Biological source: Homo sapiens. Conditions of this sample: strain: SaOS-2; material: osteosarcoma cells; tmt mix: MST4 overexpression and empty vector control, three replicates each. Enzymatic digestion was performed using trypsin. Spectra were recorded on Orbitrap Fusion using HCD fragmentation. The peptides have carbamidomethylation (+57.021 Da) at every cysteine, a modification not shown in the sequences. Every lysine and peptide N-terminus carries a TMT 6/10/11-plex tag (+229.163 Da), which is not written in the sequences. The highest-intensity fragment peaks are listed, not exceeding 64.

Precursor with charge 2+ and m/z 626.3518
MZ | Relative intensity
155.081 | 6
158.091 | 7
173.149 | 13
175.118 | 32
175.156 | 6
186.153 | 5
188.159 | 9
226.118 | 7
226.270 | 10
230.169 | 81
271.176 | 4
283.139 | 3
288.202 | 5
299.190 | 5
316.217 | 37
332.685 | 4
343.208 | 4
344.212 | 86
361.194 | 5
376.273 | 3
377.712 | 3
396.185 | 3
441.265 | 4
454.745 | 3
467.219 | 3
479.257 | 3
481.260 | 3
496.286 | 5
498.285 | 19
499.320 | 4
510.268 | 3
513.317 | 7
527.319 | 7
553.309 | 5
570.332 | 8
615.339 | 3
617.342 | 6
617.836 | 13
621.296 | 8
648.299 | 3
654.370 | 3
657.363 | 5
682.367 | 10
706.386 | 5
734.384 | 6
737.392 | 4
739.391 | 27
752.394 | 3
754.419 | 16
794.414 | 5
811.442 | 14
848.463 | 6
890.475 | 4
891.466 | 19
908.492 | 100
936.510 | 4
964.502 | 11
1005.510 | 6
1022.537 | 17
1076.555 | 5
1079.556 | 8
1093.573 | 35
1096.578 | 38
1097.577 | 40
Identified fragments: {"155.081": "internal PG", "158.091": "y1-NH3", "175.118": "y1", "226.118": "internal PQ", "230.169": "tag ion", "271.176": "y2-NH3", "283.139": "internal GPQ", "288.202": "y2", "316.217": "a1", "344.212": "b1", "377.712": "y7²⁺", "396.185": "internal PGPSG", "441.265": "b2", "454.745": "y9²⁺", "467.219": "internal PSGPQ", "481.260": "b3-NH3", "496.286": "y4-NH3", "498.285": "b3", "513.317": "y4", "553.309": "y5-NH3", "570.332": "y5", "617.342": "parent-H2O²⁺", "617.836": "parent-NH3²⁺", "654.370": "a5", "657.363": "y6", "682.367": "b5", "737.392": "y7-NH3", "739.391": "b6", "754.419": "y7", "794.414": "y8-NH3", "811.442": "y8", "890.475": "y9-H2O", "891.466": "y9-NH3", "908.492": "y9", "936.510": "a8", "964.502": "b8"}
Potential peptides: {"NPGPSGPQLR": "99%"}
Formula: C51[13C]4H91N16[15N]O16
Explained intensity: 68%
Cleavages seen: 8 of 9
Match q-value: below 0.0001
Protein: Syntaxin-12 (STX12, Q86Y82)
Location: 11-20
Protein's organism: Homo sapiens
Measured neutral mass: 1250.689 Da